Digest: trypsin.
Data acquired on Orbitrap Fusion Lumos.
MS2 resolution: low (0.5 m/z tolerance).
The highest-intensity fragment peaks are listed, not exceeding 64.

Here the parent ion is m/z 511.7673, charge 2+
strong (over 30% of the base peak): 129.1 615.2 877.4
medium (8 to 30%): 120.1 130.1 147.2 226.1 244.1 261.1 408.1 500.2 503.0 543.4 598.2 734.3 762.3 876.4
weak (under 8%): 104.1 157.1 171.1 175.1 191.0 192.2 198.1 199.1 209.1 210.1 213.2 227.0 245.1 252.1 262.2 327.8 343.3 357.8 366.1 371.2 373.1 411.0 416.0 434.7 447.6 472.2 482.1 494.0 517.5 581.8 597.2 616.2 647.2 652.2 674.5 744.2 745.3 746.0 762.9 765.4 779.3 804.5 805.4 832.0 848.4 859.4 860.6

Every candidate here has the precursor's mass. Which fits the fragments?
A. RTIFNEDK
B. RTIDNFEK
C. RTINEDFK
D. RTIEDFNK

It is D, RTIEDFNK.

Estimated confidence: 98%
Peak labels: 120.1 = imm. F, 129.1 = a_1, 147.2 = y_1, 244.1 = y_2-NH3, 261.1 = y_2, 343.3 = a_3, 371.2 = b_3, 408.1 = y_3, 472.2 = a_4, 482.1 = b_4-H2O, 500.2 = b_4, 503.0 = parent-H2O++, 597.2 = b_5-H2O, 598.2 = b_5-NH3, 615.2 = b_5, 616.2 = b_5 iso1, 652.2 = y_5, 745.3 = b_6-NH3, 762.3 = b_6, 765.4 = y_6, 859.4 = b_7-NH3, 876.4 = b_7